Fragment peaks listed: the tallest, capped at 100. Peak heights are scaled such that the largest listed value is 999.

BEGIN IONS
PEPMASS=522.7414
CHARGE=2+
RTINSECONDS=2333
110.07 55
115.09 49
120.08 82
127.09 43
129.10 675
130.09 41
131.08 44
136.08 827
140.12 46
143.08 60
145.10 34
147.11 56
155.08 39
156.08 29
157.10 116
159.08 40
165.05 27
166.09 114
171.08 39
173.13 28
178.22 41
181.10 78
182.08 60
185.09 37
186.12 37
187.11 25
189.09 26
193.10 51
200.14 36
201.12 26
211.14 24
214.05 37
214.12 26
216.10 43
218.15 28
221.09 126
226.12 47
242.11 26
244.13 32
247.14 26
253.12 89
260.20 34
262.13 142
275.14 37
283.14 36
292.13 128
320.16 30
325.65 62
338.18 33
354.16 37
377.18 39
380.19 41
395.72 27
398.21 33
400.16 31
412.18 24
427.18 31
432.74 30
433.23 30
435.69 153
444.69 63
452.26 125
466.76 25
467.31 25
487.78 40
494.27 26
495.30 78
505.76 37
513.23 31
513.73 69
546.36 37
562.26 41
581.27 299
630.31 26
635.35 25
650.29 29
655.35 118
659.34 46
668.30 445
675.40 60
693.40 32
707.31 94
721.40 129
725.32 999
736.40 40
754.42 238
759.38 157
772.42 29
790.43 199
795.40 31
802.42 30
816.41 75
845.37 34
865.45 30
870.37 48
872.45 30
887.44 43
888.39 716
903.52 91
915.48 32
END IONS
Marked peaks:
mz,ion
725.32,y7
136.08,Y immonium
888.39,y8
129.10,a2
668.30,y6
581.27,y5
435.69,y8-H2O++
221.09,int YG
157.10,b2
513.73,precursor-H2O++
444.69,y8++
325.65,y6-H2O++
182.08,y1
193.10,int YG-CO
870.37,y8-H2O
377.18,b4
354.16,y7-H2O++
338.18,y2
320.16,b3
650.29,y6-H2O
Interpretation: GVYGSGGERY
Certainty: 0.99
Alternative assignments: none close
Modified residues: none
Formula: C45H65N13O16
Bonds covered: 6 of 9
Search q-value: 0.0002
Source protein: A-kinase anchor protein 8-like (AKAP8L, Q9ULX6)
Residues: 113-122
Observed mass: 1043.468 Da

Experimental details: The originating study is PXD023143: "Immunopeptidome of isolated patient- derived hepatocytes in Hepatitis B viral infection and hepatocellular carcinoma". Taxonomy: Homo sapiens. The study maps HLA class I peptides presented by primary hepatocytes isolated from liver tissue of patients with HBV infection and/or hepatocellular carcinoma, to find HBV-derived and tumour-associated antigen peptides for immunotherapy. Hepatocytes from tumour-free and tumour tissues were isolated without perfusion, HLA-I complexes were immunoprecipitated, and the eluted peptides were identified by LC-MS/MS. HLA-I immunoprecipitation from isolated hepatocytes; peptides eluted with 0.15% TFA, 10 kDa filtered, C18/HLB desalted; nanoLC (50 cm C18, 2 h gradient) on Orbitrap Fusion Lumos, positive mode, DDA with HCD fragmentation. Conditions of this sample: extract: HLA-I bound peptides (immunoprecipitation). Which protease was used? None; the peptides were measured undigested. Instrument and fragmentation method: Orbitrap Fusion Lumos, HCD.